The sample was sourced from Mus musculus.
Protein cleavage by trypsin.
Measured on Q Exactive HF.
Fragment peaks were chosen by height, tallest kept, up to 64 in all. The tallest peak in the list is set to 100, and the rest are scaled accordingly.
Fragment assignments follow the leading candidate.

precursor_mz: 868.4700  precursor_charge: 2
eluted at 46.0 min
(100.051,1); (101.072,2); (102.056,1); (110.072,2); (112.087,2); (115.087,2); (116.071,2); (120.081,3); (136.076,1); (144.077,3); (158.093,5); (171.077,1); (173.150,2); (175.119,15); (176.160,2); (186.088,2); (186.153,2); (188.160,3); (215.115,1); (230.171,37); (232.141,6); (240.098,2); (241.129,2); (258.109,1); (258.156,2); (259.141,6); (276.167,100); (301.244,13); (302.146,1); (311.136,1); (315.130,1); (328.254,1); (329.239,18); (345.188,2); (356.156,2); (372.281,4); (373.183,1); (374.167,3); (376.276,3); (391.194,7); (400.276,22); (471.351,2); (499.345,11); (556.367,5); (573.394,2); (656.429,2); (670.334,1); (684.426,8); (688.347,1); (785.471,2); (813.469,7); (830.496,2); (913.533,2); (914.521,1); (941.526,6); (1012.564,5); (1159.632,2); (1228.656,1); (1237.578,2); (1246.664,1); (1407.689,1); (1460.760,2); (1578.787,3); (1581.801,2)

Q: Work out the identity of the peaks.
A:
* 175.119 = y1+
* 276.167 = y2+
* 391.194 = y3+
* 1237.578 = y11+
* 1407.689 = y13+
* 329.239 = b1+
* 400.276 = b2+
* 499.345 = b3+
* 556.367 = b4+
* 684.426 = b5+
* 813.469 = b6+
* 941.526 = b7+
* 1012.564 = b8+
* 1159.632 = b9+
* 1246.664 = b10+
* 1460.760 = b12+
* 158.093 = y1-NH3+
* 258.156 = y2-H2O+
* 259.141 = y2-NH3+
* 373.183 = y3-H2O+
* 374.167 = y3-NH3+
* 1228.656 = b10-H2O+
* 301.244 = a1+
* 372.281 = a2+
* 471.351 = a3+
* 656.429 = a5+
* 785.471 = a6+
* 913.533 = a7+
* 186.088 = internal GQ
* 240.098 = internal QE-H2O
* 258.109 = internal QE
* 315.130 = internal GQE
* 101.072 = immonium Q
* 102.056 = immonium E
* 112.087 = immonium R-NH3
* 120.081 = immonium F
* 230.171 = intact tag

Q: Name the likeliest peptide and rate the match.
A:
* [+229.1629]-VAVGQEQAFSVN[+0.9840]TR - very strong

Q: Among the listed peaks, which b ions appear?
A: b1, b2, b3, b4, b5, b6, b7, b8, b9, b10 and b12.

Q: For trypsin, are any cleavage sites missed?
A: No missed sites.

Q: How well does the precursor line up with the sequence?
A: A theoretical m/z of 868.4625 puts the error at +8.7 ppm.

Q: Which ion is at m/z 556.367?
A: m/z 556.367 is labelled b4+, which refers to the first 4 residues (VAVG), charge 1+.